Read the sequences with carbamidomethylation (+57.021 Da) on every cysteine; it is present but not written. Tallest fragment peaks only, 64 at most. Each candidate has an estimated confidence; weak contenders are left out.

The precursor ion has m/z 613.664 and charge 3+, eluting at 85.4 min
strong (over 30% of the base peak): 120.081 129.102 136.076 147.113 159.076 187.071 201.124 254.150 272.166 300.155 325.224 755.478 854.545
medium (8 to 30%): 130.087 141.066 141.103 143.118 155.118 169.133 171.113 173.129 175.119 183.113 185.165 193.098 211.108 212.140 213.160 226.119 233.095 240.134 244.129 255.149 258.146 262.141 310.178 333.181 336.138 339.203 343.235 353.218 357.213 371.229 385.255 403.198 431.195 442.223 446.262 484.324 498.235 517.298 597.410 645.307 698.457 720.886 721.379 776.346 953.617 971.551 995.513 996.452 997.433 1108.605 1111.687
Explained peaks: 120.081 imm(F), 129.102 y(1)-H2O, 147.113 y(1), 187.071 b(2), 300.155 b(3), 159.076 a(2), 262.141 y(2), 333.181 y(3), 130.087 y(1)-NH3, 971.551 y(9), 446.262 y(4), 517.298 y(5), 1108.605 y(10), 244.129 y(2)-H2O, 720.886 y(14)++
Putative IDs:
* GEIVGGFAHNQVLALADK [99%]
Chemical formula: C82H131N23O25
Theoretical neutral mass: 1837.9686 Da
Matched intensity: 27%
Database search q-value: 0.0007
Observed mass: 1837.970 Da
Residues the ladder does not order: G1-E2, G5-A8, N10-L13

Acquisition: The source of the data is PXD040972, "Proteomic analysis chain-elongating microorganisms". Recorded for this sample: organism: Clostridium kluyveri-dominated enrichment culture; material: cell pellet; medium: mineral medium. The protease here was trypsin. Fragmentation by HCD; spectra measured on Q Exactive.